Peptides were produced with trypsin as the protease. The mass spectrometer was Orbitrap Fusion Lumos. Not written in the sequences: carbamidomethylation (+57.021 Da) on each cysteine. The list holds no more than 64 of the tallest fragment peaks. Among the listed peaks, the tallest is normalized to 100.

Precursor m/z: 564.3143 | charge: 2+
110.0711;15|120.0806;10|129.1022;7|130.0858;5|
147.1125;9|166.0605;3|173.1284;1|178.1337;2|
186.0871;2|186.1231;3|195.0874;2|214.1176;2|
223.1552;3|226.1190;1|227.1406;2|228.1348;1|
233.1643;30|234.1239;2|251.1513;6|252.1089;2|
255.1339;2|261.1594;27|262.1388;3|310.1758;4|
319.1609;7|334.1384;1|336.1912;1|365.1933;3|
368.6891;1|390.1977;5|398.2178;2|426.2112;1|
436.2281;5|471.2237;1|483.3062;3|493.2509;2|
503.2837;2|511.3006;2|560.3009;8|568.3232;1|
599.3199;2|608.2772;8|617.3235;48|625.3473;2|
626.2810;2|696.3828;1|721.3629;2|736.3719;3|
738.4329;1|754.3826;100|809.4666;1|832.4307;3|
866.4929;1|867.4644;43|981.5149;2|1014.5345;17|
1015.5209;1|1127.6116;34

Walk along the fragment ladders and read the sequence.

The precursor's neutral mass is 1126.614 Da, given m/z 564.3143 and charge 2+.

y series from the C-terminal end, starting value H2O + H+ (19.018):
y1 147.1125: +128.0947 = K
y2 262.1388: +115.0263 = D
y3 319.1609: +57.0221 = G
y4 390.1977: +71.0368 = A
y5 503.2837: +113.0860 = L/I
y6 560.3009: +57.0172 = G
y7 617.3235: +57.0226 = G
y8 754.3826: +137.0591 = H
y9 867.4644: +113.0818 = L/I
y10 1014.5345: +147.0701 = F
From the last y ion up to MH+: 113.09 = L/I

Starting from a proton (1.007), the b series reads from the N-terminus:
b2 261.1594: +260.1521 = a gap that may be F + L/I (this step gives no order)
b4 511.3006: +250.1412 = a gap that may be H + L/I (this step gives no order)
b5 568.3232: +57.0226 = G
b6 625.3473: +57.0241 = G
b7 738.4329: +113.0856 = L/I
b8 809.4666: +71.0337 = A
b9 866.4929: +57.0263 = G
b10 981.5149: +115.0220 = D
Last b ion to whole peptide (MH+, less water): 128.10 = K

The peptide in the match is LFIHGGLAGDK, at 1126.613 Da by calculation. Caveat: nothing in these steps tells L from I.

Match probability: 99%
Explained peaks:
110.0711: immonium H
120.0806: immonium F
129.1022: y1-H2O+
130.0858: y1-NH3+
147.1125: y1+
195.0874: internal HG
223.1552: internal IH-CO
228.1348: internal GGL
233.1643: a2+
251.1513: internal IH
252.1089: internal HGG
261.1594: b2+
262.1388: y2+
319.1609: y3+
365.1933: internal IHGG
368.6891: y8-H2O++
390.1977: y4+
398.2178: internal FIH
483.3062: a4+
503.2837: y5+
511.3006: b4+
560.3009: y6+
568.3232: b5+
599.3199: y7-H2O+
617.3235: y7+
625.3473: b6+
736.3719: y8-H2O+
738.4329: b7+
754.3826: y8+
809.4666: b8+
866.4929: b9+
867.4644: y9+
981.5149: b10+
1014.5345: y10+
1127.6116: precursor+